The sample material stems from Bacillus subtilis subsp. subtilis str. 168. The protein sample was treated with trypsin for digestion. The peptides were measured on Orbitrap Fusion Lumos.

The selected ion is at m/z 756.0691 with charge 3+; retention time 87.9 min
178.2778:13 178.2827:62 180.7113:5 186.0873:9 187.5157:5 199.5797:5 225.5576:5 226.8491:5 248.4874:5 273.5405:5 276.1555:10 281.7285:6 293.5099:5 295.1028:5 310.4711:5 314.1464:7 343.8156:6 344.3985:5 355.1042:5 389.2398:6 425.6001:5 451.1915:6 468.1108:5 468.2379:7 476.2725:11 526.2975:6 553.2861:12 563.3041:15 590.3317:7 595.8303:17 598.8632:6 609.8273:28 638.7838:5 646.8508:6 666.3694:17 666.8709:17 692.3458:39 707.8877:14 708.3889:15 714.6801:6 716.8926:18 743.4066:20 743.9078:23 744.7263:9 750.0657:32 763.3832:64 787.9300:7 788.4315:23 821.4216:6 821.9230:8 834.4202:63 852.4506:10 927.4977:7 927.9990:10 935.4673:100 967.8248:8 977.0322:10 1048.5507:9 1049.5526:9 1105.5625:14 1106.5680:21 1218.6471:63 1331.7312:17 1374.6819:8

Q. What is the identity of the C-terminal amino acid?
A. K, lysine.

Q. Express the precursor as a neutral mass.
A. First m/z − 1.00728, then × 3: 2265.185 Da.

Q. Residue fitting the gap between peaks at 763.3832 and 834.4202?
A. A residue mass of 71.0371, that of alanine (A), matches the observed gap of 71.0370.

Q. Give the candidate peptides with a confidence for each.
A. ANQVLVHIDDLLTAAESSIEK (0.99)

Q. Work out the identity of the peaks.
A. y2 276.1555; y3 389.2398; y4 476.2725; y5 563.3041; y6 692.3458; y7 763.3832; y8 834.4202; y9 935.4673; y9 2+ 468.2379; y10 1048.5507; y15 2+ 821.4216; y17 2+ 927.4977; y18 2+ 977.0322; b2 186.0873; b3 314.1464; b5 526.2975; b10 1105.5625; b10 2+ 553.2861; b11 1218.6471; b11 2+ 609.8273; b12 1331.7312; b12 2+ 666.3694; b13 2+ 716.8926; b15 2+ 787.9300; b16 2+ 852.4506; b13-H2O 2+ 707.8877; b14-H2O 2+ 743.4066; prec-H2O 3+ 750.0657; b12 2+ 13C 666.8709; b13-H2O 2+ 13C 708.3889; b14-H2O 2+ 13C 743.9078; y15 2+ 13C 821.9230; y17 2+ 13C 927.9990; y10 13C 1049.5526